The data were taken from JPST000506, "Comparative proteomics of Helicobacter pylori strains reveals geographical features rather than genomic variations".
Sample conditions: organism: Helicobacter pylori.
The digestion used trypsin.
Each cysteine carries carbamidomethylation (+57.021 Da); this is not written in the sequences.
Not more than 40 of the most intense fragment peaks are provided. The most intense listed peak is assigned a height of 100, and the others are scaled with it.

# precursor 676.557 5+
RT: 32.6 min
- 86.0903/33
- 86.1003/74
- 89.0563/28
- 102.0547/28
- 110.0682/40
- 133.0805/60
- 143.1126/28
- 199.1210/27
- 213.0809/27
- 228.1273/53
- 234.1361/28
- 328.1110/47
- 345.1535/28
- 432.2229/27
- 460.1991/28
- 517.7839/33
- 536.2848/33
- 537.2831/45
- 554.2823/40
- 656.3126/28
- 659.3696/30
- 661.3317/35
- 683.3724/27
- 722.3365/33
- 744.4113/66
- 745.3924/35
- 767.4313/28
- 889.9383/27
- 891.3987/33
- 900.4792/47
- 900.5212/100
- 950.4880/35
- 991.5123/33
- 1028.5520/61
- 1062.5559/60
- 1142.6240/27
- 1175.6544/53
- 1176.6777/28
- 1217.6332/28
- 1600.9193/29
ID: no confident match